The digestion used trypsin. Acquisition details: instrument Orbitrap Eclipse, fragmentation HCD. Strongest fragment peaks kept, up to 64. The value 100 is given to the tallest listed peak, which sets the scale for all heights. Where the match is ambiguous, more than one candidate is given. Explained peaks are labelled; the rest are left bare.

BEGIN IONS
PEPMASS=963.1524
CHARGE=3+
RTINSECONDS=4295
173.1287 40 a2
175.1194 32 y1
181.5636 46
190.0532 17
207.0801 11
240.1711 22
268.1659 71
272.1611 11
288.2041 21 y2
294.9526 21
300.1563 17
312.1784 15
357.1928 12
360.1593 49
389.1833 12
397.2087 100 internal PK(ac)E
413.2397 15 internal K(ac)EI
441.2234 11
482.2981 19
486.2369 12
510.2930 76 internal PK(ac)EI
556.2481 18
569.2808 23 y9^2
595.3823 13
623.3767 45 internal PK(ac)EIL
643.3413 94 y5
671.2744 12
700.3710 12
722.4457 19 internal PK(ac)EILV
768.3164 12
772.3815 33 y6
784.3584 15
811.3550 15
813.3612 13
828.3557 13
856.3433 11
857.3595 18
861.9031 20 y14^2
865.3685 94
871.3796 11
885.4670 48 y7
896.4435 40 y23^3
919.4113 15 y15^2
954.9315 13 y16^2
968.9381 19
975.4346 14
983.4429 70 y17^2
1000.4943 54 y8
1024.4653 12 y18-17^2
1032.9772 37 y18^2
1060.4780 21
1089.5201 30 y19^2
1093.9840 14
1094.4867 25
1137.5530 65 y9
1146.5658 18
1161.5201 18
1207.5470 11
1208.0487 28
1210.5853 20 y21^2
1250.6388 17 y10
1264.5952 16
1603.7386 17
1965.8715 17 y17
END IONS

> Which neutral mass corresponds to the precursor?
A neutral mass of 2886.435 Da follows from (m/z − 1.00728) × 3.

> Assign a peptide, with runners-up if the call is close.
#1 TVPK(ac)EILVGADNDDQLHDLEPEELR (99%)